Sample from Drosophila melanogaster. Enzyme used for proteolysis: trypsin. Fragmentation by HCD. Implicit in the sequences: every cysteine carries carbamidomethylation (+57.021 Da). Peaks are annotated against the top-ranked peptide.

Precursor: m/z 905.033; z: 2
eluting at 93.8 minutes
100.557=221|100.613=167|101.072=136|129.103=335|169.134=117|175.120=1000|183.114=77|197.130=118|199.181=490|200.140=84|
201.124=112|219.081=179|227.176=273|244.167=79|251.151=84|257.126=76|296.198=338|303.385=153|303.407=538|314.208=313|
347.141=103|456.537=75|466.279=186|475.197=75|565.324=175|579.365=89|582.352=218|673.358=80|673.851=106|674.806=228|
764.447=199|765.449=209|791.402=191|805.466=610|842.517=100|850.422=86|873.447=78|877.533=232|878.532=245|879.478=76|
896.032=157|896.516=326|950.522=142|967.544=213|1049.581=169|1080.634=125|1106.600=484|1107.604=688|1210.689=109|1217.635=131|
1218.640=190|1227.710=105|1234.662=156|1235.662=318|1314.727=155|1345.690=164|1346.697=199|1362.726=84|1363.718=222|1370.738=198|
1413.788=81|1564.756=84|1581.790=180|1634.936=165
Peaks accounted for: y1 175.120, y9 896.516, y10 967.544, y11 1080.634, y13 1314.727, y14 1413.788, y16++ 805.466, b2 200.140, b6 582.352, b8 842.517, b13 1227.710, b17 1634.936, y9-NH3 879.478, y10-NH3 950.522, b2-NH3 183.114, b6-NH3 565.324, b13-NH3 1210.689, precursor-H2O++ 896.032, internal-PVV 296.198
Putative peptide: AKPVVSFIAGVSAPPGRR
Estimated probability: 99%
Modifications: none | Chemical formula: C82H137N25O21 | Backbone bonds with an ion: 9 of 17 | Taxon: Drosophila melanogaster | Residues the ladder does not order: A1-K2, P3-V4, G10-A13, P14-R17
Probable second peptide in the scan: IISMQQGGDLGQIYKR, 2+, precursor 903.99. Ions: b2 227.176, b3 314.208, y3 466.279, y4 579.365, y6 764.447, y7 877.533, y9 1049.581, y10 1106.600, y11 1234.662